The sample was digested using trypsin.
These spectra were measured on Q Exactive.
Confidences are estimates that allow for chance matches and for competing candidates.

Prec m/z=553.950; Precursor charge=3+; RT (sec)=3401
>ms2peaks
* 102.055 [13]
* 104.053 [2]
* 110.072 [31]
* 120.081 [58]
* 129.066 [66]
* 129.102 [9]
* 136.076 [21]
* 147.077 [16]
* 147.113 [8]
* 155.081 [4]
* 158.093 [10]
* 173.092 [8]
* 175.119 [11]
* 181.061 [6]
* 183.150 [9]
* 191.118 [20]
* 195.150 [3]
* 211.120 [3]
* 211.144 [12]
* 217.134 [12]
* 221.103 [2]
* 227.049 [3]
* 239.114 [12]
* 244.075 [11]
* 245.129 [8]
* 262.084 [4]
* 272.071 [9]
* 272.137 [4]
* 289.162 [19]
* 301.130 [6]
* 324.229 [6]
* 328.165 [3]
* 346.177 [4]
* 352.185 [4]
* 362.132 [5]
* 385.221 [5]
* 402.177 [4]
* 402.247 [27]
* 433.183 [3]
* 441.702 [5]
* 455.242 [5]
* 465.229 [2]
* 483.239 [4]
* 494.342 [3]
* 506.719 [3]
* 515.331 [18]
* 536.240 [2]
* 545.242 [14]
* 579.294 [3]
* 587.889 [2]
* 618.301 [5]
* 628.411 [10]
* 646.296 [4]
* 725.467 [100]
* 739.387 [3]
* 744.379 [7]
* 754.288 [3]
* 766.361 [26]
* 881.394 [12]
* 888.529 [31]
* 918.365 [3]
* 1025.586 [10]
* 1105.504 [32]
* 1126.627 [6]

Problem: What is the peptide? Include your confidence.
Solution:
1. EC[Carbamidomethyl]PFTHYPLILGGR (99%)

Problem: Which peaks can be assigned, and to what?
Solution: a1 at 102.06 | H immonium at 110.07 | F immonium at 120.08 | Y immonium at 136.08 | y1-NH3 at 158.09 | y1 at 175.12 | internal PL-CO at 183.15 | internal TH-CO at 211.12 | internal PL at 211.14 | internal PF-CO at 217.13 | internal TH-H2O at 221.10 | internal TH at 239.11 | internal PF at 245.13 | a2 at 262.08 | b2-H2O at 272.07 | y3-NH3 at 272.14 | y3 at 289.16 | internal HY at 301.13 | internal PLI at 324.23 | internal PFT-H2O at 328.17 | internal PFT at 346.18 | y4-NH3 at 385.22 | internal THY at 402.18 | y4 at 402.25 | y5 at 515.33 | y6 at 628.41 | internal PFTHY at 646.30 | y7 at 725.47 | b6-H2O at 754.29 | y8 at 888.53 | y9 at 1025.59 | y10 at 1126.63

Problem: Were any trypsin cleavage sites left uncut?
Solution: Zero.

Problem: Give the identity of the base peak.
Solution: Ion y7 is the peak at m/z 725.467: the last 7 residues (PLILGGR), charge 1+.

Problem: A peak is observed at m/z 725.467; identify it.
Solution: The ion y7 gives the peak at m/z 725.467; it corresponds to the last 7 residues (PLILGGR), charge 1+.